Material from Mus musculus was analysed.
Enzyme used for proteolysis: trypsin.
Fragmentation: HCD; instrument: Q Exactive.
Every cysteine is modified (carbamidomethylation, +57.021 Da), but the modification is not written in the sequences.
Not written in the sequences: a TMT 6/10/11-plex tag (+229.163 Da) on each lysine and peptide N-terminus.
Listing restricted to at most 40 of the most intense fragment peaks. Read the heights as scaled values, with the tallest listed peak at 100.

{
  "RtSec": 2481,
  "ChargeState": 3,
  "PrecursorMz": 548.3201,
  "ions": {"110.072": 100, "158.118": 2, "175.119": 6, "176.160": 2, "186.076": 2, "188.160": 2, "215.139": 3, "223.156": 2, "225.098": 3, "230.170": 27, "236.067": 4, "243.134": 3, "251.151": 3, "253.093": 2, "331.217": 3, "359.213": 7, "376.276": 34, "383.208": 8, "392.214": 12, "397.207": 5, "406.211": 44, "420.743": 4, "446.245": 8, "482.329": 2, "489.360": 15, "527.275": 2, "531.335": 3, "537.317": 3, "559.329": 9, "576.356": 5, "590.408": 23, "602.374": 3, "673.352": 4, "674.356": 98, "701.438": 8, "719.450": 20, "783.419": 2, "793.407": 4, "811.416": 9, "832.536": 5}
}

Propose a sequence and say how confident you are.
ESLDHLETLK (0.99)

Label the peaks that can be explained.
H immonium = 110.072 | TL internal = 215.139 | HL-CO internal = 223.156 | DH-CO internal = 225.098 | whole tag = 230.170 | LE internal = 243.134 | HL internal = 251.151 | DH internal = 253.093 | a1 = 331.217 | b1 = 359.213 | y1 = 376.276 | b5-H2O^2 = 397.207 | b5^2 = 406.211 | b2 = 446.245 | y2 = 489.360 | b7^2 = 527.275 | a3 = 531.335 | b3 = 559.329 | y3 = 590.408 | b4 = 674.356 | y4-H2O = 701.438 | y4 = 719.450 | a5 = 783.419 | b5-H2O = 793.407 | b5 = 811.416 | y5 = 832.536

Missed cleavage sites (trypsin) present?
There are none.

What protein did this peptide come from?
Myosin-1 (Myh1, Q5SX40), residues 1497 to 1506.

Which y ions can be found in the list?
y1, y2, y3, y4 and y5.

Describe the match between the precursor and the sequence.
m/z calculated: 548.3187. Resulting error: +2.5 ppm.